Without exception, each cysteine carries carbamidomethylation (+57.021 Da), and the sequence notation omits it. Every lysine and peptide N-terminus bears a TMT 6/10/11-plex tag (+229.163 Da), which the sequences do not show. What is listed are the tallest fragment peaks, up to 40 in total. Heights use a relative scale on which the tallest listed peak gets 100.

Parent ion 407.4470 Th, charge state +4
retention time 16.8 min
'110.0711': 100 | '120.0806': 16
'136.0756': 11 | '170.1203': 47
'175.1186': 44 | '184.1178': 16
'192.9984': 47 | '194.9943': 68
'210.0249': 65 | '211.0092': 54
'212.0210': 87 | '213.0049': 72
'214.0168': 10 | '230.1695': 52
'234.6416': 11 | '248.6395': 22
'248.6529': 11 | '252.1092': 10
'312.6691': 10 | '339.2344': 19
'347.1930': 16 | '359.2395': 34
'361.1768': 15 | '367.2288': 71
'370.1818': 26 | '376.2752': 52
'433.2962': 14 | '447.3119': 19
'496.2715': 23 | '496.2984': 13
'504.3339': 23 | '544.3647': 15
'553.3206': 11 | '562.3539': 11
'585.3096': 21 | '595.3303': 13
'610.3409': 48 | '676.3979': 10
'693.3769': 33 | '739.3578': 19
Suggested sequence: HEAGDMM[Oxidation]GGHAIR
ID confidence: 50%
Alternatives: HEAGDM[Oxidation]MGGHAIR, 45%
The peaks do not settle the modification site.
Protein match: Cathepsin B (Ctsb, P10605) | Residues: 269-281 | Organism: Mus musculus
Fragment matches, taking the likeliest candidate: 110.0711 [immonium H], 175.1186 [y1], 184.1178 [b1^2], 230.1695 [tag ion], 248.6395 [b2^2], 248.6529 [y4^2], 252.1092 [internal GGH], 312.6691 [b4^2], 339.2344 [a1], 359.2395 [y3], 361.1768 [b5-18^2], 367.2288 [b1], 370.1818 [b5^2], 496.2715 [b2], 496.2984 [y4], 553.3206 [y5], 610.3409 [y6], 693.3769 [y7-64], 739.3578 [b5]

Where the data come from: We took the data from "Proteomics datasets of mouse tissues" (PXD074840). The analysed material came from Mus musculus. Recorded for this sample: strain: C57BL/6N; sex: male and female mixed in TMT set. The digesting enzyme was trypsin. MS/MS on Orbitrap Exploris 240, fragmentation by HCD.